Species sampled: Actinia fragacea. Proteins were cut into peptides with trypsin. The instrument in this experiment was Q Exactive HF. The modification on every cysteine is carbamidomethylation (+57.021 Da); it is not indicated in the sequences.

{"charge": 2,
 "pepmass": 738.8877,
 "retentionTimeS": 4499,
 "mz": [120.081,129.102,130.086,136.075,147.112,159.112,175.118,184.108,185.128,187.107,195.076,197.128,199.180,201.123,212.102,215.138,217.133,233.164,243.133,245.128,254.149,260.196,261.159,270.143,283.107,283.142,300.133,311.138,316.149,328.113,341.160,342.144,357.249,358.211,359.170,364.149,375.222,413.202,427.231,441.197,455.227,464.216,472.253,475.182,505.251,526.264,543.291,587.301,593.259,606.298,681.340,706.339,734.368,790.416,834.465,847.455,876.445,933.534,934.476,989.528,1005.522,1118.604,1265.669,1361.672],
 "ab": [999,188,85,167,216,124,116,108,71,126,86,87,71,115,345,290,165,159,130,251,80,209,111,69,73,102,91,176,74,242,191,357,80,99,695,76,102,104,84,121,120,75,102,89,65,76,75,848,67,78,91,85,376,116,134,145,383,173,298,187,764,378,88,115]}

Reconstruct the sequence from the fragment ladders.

Taking the precursor at m/z 738.8877 with its charge of 2+, we get a neutral mass of 1475.761 Da.

The y ions, taken from the C-terminus, build up from water plus a proton (19.018):
y1 147.112: +128.094 = K
y2 260.196: +113.084 = L/I
y3 375.222: +115.026 = D
y5 587.301: +212.079 = possibly D + P (order not shown)
y6 734.368: +147.067 = F
y7 847.455: +113.087 = L/I
y8 934.476: +87.021 = S
y9 1005.522: +71.046 = A
y10 1118.604: +113.082 = L/I
y11 1265.669: +147.065 = F
Last y ion to MH+: 211.10 = possibly N + P (order not shown)

b series | from N-terminus | start H+ (1.007):
b2 212.102: +211.095 = possibly N + P (order not shown)
b3 359.170: +147.068 = F
b4 472.253: +113.083 = L/I
b5 543.291: +71.038 = A

So far the sequence reads {211.095}FLASLF{212.079}DLK, with masses in place of the unread parts. Each L may be isoleucine.

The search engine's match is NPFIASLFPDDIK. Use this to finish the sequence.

Gap 211.095 -> NP (211.096)
Gap 212.079 -> PD (212.080)
Total: 1475.766 Da calculated, 1475.761 Da from the precursor.

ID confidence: 99%
What each peak is:
147.112 y(1)
260.196 y(2)
375.222 y(3)
587.301 y(5)
734.368 y(6)
847.455 y(7)
934.476 y(8)
1005.522 y(9)
1118.604 y(10)
1265.669 y(11)
212.102 b(2)
359.170 b(3)
472.253 b(4)
543.291 b(5)
129.102 y(1)-H2O
130.086 y(1)-NH3
195.076 b(2)-NH3
341.160 b(3)-H2O
342.144 b(3)-NH3
455.227 b(4)-NH3
526.264 b(5)-NH3
184.108 a(2)
185.128 IA internal
201.123 SL internal
217.133 PF-CO internal
233.164 FI-CO internal
245.128 PF internal
261.159 FI internal
328.113 PDD internal
358.211 PFI internal
441.197 PDDI internal
475.182 FPDD internal
120.081 imm(F)